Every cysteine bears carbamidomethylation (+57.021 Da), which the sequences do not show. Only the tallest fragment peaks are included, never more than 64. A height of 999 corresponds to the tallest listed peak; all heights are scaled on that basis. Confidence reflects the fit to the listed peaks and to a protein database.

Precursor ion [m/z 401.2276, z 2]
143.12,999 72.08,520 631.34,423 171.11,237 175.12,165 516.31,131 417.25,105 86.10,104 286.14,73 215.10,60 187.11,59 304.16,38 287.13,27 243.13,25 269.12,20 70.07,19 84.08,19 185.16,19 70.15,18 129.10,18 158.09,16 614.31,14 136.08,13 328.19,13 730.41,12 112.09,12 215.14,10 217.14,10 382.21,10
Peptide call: AVDVLER
How sure: 99%
Other possibilities: none
Elemental formula: C34H60N10O12
Calculated mass: 800.4392 Da
Error: +1.8 ppm
Cleavages seen: 6 of 6
From protein: Ribosome hibernation promoting factor (hpf, A0A1H2QHB4)
Location: 77-83
Precursor neutral mass: 800.441 Da
Order not shown by the fragments: none
Assigned peaks:
- y1, 175.12
- y2, 304.16
- y3, 417.25
- y4, 516.31
- y5, 631.34
- y6, 730.41
- b2, 171.11
- b3, 286.14
- y1-NH3, 158.09
- y2-NH3, 287.13
- y5-NH3, 614.31
- a2, 143.12
- internal VD-CO, 187.11
- internal VD, 215.10
- internal LE-CO, 215.14
- internal LE, 243.13
- internal DVL, 328.19
- imm V, 72.08
- imm L/I, 86.10
- imm R-NH3, 112.09

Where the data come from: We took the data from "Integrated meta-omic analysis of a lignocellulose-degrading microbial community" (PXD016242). Experimental condition: organism: SEM1b microbial consortium (Ruminiclostridium thermocellum, Coprothermobacter proteolyticus, Methanothermobacter thermautotrophicus and others); material: cells from culture; medium: spruce cellulose medium; time: 13 h. Protease for the digest: trypsin. The instrument was Q Exactive, and the fragmentation method was HCD.